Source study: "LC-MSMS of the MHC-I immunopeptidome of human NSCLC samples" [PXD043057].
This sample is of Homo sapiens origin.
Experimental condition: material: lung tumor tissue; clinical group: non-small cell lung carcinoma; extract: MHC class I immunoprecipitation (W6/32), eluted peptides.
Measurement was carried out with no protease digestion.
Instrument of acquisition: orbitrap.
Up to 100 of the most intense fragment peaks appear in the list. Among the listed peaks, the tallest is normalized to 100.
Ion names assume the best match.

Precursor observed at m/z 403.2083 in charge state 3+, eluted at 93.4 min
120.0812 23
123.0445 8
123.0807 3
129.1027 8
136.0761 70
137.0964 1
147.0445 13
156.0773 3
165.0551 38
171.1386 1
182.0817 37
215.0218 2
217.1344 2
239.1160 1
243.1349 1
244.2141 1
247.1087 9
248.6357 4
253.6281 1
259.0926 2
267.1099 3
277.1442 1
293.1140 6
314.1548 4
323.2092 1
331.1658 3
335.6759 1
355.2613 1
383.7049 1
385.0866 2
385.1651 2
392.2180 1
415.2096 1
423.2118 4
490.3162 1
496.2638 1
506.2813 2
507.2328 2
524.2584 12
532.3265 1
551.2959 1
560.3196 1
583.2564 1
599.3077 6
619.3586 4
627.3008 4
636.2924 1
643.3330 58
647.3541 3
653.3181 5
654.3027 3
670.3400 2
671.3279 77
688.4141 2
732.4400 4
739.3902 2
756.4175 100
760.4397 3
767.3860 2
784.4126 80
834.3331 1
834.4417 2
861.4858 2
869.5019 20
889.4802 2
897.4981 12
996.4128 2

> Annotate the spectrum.
182.0817 → y1+ +Y
267.1099 → b2+ +HE
423.2118 → b3+ +R
524.2584 → b4+ +T
671.3279 → b5+ +F
784.4126 → b6+ +L
897.4981 → b7+ +L
293.1140 → y2-H2O+
507.2328 → b4-NH3+
253.6281 → b4-H2O++
653.3181 → b5-H2O+
654.3027 → b5-NH3+
767.3860 → b6-NH3+
383.7049 → b6-H2O++
239.1160 → a2+
496.2638 → a4+
643.3330 → a5+
756.4175 → a6+
869.5019 → a7+
243.1349 → internal LE
120.0812 → Imm-F
136.0761 → Imm-Y

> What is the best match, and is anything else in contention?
{"HERTFLLEY": 0.99}

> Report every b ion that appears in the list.
b2, b3, b4, b5, b6 and b7.

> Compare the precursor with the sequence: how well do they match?
The computed m/z is 403.2084; the error is therefore -0.2 ppm.

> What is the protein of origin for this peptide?
Sorting nexin-6 (SNX6, Q9UNH7), residues 212 to 220; number of other genes with the same peptide: 1.

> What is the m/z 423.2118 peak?
Assignment for m/z 423.2118: b3+, i.e. the first 3 residues (HER), charge 1+.